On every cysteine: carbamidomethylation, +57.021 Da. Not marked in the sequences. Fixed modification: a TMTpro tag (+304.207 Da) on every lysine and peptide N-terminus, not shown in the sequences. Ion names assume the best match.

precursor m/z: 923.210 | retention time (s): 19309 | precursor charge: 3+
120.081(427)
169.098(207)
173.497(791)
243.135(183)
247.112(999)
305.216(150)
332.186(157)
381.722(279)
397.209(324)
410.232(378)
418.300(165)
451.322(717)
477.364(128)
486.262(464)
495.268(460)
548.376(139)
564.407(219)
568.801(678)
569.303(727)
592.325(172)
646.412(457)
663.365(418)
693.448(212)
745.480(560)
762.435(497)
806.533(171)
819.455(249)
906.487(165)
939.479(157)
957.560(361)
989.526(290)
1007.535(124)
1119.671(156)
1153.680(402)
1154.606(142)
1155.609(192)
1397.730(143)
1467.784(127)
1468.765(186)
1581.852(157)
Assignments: 451.322 = y1+ +K | 564.407 = y2+ +I | 693.448 = y3+ +E | 806.533 = y4+ +L | 1119.671 = y7+ +GQQ | 418.300 = b1+ +L | 646.412 = b3+ +ID | 745.480 = b4+ +V | 957.560 = b6+ +PD | 1153.680 = b8+ +PV | 397.209 = internal PALD | 305.216 = cleaved tag
Assignment: LIDVPDPVPALDVGQQLEIK (secure, 99%)
Molecular formula: C114[13C]14H213N25[15N]4O37; Cleavages seen: 10 of 19; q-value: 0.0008; From protein: Homeobox protein cut-like 1 (Cux1, P53564); Protein's organism: Mus musculus; Observed mass: 2766.608 Da

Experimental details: Source organism: Mus musculus. Enzyme used for proteolysis: trypsin. Instrument: Orbitrap Fusion (fragmentation by HCD).